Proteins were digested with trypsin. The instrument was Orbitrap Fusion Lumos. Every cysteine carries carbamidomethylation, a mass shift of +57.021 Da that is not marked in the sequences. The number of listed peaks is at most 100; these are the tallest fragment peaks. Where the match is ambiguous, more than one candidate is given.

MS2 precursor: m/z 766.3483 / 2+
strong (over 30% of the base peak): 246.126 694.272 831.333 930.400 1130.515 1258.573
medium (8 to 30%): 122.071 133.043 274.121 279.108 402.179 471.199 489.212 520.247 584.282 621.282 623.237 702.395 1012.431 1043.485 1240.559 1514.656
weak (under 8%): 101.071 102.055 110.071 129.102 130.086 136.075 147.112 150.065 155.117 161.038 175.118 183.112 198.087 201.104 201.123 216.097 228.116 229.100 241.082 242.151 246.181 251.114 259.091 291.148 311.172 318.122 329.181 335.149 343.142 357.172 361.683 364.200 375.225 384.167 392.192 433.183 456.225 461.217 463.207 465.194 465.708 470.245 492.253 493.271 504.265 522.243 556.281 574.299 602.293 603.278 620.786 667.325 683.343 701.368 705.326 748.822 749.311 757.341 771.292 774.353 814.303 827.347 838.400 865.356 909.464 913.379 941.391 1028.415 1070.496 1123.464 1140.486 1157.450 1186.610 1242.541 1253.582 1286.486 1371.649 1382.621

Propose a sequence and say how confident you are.
  CIQSLVHACQCR (0.99)

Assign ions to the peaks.
imm Q 101.071
imm H 110.071
a1 133.043
y1 175.118
internal SL-H2O 183.112
internal QS-H2O 198.087
internal SL 201.123
internal QS 216.097
internal IQ 242.151
a2 246.126
b2 274.121
internal IQS-H2O 311.172
y2-NH3 318.122
internal IQS 329.181
y2 335.149
b3-H2O 384.167
b3 402.179
a4 461.217
y3 463.207
y7++ 465.708
b4-H2O 471.199
b4 489.212
y8++ 522.243
a5 574.299
b5-H2O 584.282
b5 602.293
y10-H2O++ 620.786
y10-NH3++ 621.282
y4 623.237
y5 694.272
b6 701.368
precursor-H2O++ 757.341
y6-NH3 814.303
y6 831.333
b8 909.464
y7-NH3 913.379
y7 930.400
y8 1043.485
y9 1130.515
y10-H2O 1240.559
y10 1258.573
y11 1371.649

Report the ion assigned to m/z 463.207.
The identity of the m/z 463.207 peak is y3: the last 3 residues (QCR), charge 1+.

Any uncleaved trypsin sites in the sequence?
Missed sites: 0.

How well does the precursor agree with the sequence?
Calc. m/z 766.3500, error -2.2 ppm.

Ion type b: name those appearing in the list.
b2, b3, b4, b5, b6 and b8.